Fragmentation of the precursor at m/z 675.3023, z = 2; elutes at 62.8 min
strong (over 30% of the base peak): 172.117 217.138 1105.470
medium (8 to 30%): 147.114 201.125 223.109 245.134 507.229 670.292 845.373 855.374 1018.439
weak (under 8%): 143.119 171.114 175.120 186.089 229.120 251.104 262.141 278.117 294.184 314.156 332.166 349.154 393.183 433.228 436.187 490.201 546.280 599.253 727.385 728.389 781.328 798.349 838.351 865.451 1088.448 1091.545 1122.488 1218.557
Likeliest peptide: MLSYGQYNMDK
Confidence in the match: near certain, 99%
Modified residues: none; Calculated mass: 1348.5792 Da; Mass error: +8.1 ppm; Intensity explained: 79%; Backbone bonds with an ion: 10 of 10; Observed mass: 1348.590 Da; Residues whose order the peaks leave open: none
Matched peaks:
147.11	y1
262.14	y2
393.18	y3
507.23	y4
670.29	y5
798.35	y6
855.37	y7
1018.44	y8
1105.47	y9
1218.56	y10
245.13	b2
332.17	b3
490.20	y4-NH3
781.33	y6-NH3
838.35	y7-NH3
314.16	b3-H2O
217.14	a2
186.09	GQ internal
201.13	LS internal
223.11	SY-CO internal
251.10	SY internal
278.12	YN internal
349.15	YGQ internal
436.19	SYGQ internal

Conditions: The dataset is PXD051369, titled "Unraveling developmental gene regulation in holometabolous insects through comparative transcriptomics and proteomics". The sample was taken from Bombyx mori. Recorded for this sample: material: whole animal; time: egg, freshly laid (white); stage: egg. Peptides were generated by digestion with trypsin. Acquisition: HCD on Orbitrap Exploris 480.